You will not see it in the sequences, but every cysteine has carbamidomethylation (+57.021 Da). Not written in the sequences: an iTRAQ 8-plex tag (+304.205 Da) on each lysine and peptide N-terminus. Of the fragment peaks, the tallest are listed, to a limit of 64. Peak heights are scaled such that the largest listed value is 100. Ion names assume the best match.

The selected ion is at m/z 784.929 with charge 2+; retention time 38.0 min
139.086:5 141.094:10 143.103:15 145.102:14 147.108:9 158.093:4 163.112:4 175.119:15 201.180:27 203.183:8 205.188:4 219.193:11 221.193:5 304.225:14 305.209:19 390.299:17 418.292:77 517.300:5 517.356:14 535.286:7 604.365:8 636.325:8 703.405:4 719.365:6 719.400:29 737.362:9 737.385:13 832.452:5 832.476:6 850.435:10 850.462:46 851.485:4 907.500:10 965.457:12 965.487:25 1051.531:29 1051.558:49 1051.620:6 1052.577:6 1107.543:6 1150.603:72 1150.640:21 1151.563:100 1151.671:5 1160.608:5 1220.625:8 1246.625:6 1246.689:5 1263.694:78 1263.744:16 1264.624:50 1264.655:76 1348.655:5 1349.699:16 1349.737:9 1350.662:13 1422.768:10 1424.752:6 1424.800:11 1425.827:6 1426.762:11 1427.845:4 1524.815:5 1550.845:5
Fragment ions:
175.119,y1
535.286,y5
636.325,y6
737.385,y7
850.462,y8
965.487,y9
1151.563,y10
418.292,b1
604.365,b2
719.400,b3
832.476,b4
158.093,y1-NH3
719.365,y7-H2O
832.452,y8-H2O
390.299,a1
305.209,intact tag
Assignment: LWDLTTGTTTR (99%)
PTMs: only the fixed ones
Chemical formula: C62[13C]7H113N18[15N]O22
Monoisotopic mass: 1567.8513 Da
Explained intensity: 34%
Cleavages seen: 7 of 10
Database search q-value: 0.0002
Protein match: Small ribosomal subunit protein RACK1 (Rack1, P68040)
Protein's organism: Mus musculus
Residues whose order the peaks leave open: G7-T10

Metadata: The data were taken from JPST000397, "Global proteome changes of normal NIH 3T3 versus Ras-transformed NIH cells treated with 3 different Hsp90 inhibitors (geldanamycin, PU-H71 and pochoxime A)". Sample: Mus musculus. Experimental condition: material: cultured fibroblast cells; time: 24 h treatment; medium: DMEM with 10% fetal bovine serum; mixed in run: normal NIH-3T3 and Ras-transformed NIH-3T3 cells treated with vehicle (DMSO), geldanamycin, PU-H71 or pochoxime A. The digest was prepared with trypsin. Acquisition instrument: TripleTOF 5600.